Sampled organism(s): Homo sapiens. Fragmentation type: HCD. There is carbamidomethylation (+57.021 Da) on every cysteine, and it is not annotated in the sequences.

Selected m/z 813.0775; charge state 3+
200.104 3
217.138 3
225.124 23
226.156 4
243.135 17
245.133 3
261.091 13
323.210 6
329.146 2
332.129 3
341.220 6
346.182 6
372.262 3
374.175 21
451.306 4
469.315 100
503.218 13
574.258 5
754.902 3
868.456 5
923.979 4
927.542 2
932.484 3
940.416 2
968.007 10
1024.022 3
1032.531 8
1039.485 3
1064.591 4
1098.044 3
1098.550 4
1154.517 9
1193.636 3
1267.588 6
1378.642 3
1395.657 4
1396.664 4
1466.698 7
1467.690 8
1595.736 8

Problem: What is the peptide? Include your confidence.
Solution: (ac)-SLMEAQIDTNVEHMIVDPPKK
Conf.: 0.99

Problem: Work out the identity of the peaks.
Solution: 372.262: y3, 469.315: y4, 927.542: y8, 1064.591: y9, 1193.636: y10, 868.456: y15++, 932.484: y16++, 968.007: y17++, 1032.531: y18++, 1098.044: y19++, 243.135: b2, 374.175: b3, 503.218: b4, 574.258: b5, 451.306: y4-H2O, 923.979: y16-NH3++, 1024.022: y18-NH3++, 225.124: b2-H2O, 346.182: a3, 200.104: AQ internal, 217.138: LM-CO internal, 226.156: PK internal, 245.133: LM internal, 261.091: ME internal, 323.210: PPK internal, 329.146: EAQ internal, 332.129: MEA internal, 1098.550: y19++ isotope

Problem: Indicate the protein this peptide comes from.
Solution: BRCA2-interacting transcriptional repressor EMSY (EMSY, Q7Z589), residues 1153 to 1173.